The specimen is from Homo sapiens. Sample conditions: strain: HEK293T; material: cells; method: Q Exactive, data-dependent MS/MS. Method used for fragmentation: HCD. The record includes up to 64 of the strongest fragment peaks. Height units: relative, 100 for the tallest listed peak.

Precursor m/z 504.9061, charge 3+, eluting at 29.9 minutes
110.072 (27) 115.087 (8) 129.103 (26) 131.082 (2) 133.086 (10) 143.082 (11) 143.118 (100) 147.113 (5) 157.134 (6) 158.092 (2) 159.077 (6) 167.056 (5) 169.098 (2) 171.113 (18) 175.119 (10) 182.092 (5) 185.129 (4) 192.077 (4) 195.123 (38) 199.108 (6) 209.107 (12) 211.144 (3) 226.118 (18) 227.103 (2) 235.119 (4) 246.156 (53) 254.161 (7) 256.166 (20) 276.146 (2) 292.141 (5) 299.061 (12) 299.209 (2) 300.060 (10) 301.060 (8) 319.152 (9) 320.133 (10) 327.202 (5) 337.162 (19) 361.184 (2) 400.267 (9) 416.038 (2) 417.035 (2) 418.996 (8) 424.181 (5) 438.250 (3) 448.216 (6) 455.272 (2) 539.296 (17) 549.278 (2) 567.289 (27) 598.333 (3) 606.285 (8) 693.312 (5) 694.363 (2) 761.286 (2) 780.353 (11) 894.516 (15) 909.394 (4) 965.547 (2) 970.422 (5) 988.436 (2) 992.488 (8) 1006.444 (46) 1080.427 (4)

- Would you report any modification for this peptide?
  No modifications to list.

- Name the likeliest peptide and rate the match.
  GIQAHPESSTGSDAR (99%)

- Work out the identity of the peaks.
  143.118: a2
246.156: y2
1006.444: y10
110.072: immonium H
337.162: internal QAH
171.113: b2
780.353: y8
175.119: y1
606.285: y6
199.108: internal PE-CO
159.077: internal TG
448.216: y4
693.312: y7
909.394: y9
235.119: internal HP
158.092: y1-NH3
361.184: y3
131.082: internal TG-CO
227.103: internal PE
988.436: y10-H2O

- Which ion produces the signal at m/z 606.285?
  The signal at m/z 606.285 corresponds to y6, namely the last 6 residues (TGSDAR), charge 1+.

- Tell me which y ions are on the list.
  y1, y2, y3, y4, y6, y7, y8, y9 and y10.

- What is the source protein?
  Deoxynucleotidyltransferase terminal-interacting protein 2 (DNTTIP2, Q5QJE6), residues 30 to 44.